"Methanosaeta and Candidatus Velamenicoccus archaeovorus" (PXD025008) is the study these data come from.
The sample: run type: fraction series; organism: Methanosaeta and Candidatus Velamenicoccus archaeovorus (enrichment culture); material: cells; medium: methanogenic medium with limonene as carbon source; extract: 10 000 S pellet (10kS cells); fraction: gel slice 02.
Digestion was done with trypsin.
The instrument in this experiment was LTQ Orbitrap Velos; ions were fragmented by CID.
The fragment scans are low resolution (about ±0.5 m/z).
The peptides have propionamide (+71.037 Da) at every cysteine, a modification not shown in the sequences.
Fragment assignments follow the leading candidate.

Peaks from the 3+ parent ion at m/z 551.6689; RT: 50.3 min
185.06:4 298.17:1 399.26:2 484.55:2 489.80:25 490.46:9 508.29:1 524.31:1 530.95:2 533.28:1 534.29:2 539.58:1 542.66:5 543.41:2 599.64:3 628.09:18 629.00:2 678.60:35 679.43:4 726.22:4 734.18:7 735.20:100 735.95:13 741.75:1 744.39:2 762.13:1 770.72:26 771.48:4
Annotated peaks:
- b2+, 185.06
- y15+++, 490.46
- y11++, 542.66
- y12++, 599.64
- y13++, 628.09
- y14++, 678.60
- y15++, 735.20
- y16++, 770.72
Best candidate: IAITGIGIVAPSGIDKK
Confidence: high, 90%
Modifications: none; Explained intensity: 72%; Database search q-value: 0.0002; Precursor neutral mass: 1651.985 Da; Residues the ladder does not order: G7-K17